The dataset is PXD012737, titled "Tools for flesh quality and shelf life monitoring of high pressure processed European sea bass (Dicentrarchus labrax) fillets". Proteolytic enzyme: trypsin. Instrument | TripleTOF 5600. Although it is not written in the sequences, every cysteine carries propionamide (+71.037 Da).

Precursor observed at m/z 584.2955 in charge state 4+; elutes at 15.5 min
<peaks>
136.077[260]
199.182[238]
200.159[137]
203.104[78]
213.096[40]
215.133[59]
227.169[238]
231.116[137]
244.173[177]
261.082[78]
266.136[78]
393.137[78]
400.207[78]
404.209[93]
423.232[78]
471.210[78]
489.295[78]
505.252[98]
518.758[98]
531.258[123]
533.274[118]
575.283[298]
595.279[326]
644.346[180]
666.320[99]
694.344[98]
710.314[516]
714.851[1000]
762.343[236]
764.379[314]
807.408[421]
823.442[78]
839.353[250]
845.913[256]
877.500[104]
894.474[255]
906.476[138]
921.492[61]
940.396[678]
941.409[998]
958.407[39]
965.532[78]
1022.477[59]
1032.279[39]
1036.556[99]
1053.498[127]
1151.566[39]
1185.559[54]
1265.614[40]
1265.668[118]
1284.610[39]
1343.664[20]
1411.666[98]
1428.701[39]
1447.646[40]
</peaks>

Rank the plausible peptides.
{"MKDGVIYVYNDAAAADKHQPK": "99%"}

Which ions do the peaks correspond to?
136.077 (imm(Y)), 266.136 (b5(2+)), 404.209 (b7(2+)), 531.258 (b5), 644.346 (b6), 714.851 (y13(2+)), 764.379 (y14(2+)), 807.408 (b7), 823.442 (y7), 845.913 (y15(2+)), 894.474 (y8), 906.476 (b8), 965.532 (y9), 1036.556 (y10), 1151.566 (y11), 1265.614 (y12), 1411.666 (y13-NH3), 1428.701 (y13)

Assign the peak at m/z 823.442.
m/z 823.442: y7, the last 7 residues (ADKHQPK), charge 1+.

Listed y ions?
y7, y8, y9, y10, y11, y12, y13, y14 and y15.

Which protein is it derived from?
AMP deaminase (ampd1, A0A8C4IA17), residues 233 to 253.